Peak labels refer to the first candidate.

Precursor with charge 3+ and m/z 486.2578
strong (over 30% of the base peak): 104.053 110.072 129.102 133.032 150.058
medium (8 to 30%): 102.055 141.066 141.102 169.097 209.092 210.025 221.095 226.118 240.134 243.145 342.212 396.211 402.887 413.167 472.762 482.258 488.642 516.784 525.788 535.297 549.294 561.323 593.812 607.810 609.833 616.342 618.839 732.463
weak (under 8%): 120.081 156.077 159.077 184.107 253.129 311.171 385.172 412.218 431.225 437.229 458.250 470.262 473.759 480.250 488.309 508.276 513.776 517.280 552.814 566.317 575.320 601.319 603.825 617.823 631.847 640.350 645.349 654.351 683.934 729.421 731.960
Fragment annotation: y1 (150.058), y2 (221.095), y11++ (607.810), b2 (243.145), b3 (342.212), b9++ (525.788), b10++ (575.320), b11++ (618.839), b12++ (654.351), b2-NH3 (226.118), b8-NH3++ (473.759), b9-H2O++ (516.784), b9-NH3++ (517.280), b10-H2O++ (566.317), b11-H2O++ (609.833), b12-H2O++ (645.349), p-H2O+++ (480.250), SA-H2O internal (141.066), SA internal (159.077), immonium E (102.055), immonium M (104.053), immonium H (110.072)
Best match: NKVKEHINSVSAM, 0.99
Elemental formula: C61H105N19O20S
Monoisotopic mass: 1455.7504 Da
Precursor error: +0.8 ppm
From protein: Cytoplasmic dynein 1 heavy chain 1 (DYNC1H1, Q14204)
Location: 1495-1507
Measured neutral mass: 1455.752 Da
Specificity: one end was not made by the enzyme
Stretches of unproven order: N1-K2, K4-S9

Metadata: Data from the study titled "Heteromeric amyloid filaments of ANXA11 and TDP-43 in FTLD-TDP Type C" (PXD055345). This one is from Homo sapiens. Sample details: material: prefrontal cortex, sarkosyl-insoluble filament extract; clinical group: FTLD-TDP type C; extract: sarkosyl-insoluble, chymotrypsin digest; fraction: 3. The digest was prepared with chymotrypsin. Mass spectrometer Q Exactive Plus, fragmentation HCD.